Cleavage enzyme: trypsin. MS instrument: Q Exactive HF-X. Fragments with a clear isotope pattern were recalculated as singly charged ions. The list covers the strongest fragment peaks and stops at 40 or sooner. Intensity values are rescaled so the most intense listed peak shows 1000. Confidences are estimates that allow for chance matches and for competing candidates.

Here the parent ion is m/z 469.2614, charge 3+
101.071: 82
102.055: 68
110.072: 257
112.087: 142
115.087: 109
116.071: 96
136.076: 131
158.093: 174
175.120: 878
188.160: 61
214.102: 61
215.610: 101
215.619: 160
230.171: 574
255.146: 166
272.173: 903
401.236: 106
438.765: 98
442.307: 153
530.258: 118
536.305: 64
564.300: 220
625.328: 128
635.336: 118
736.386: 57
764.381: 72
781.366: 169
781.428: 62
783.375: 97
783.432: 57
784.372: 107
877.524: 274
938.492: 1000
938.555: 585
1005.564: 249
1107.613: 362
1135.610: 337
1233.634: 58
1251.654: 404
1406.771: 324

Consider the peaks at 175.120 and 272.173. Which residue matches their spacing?
The interval measures 97.053 and matches proline (P), residue mass 97.053.

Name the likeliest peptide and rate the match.
(tmt)-SSK(tmt)DEEPR
P(correct): 98%

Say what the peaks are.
{"175.120": "y1+", "272.173": "y2+", "530.258": "y4+", "438.765": "b4++", "1005.564": "b5+", "158.093": "y1-NH3+", "255.146": "y2-NH3+", "102.055": "immonium E", "112.087": "immonium R-NH3", "230.171": "tag ion"}

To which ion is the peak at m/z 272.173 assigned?
At m/z 272.173 the ion is y2+, which denotes the last 2 residues (PR), charge 1+.

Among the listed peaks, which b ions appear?
b4 and b5.

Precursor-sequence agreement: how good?
With a calculated m/z of 469.2611, the error comes to +0.7 ppm.

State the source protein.
Formin-binding protein 1-like (FNBP1L, Q5T0N5), residues 58 to 65.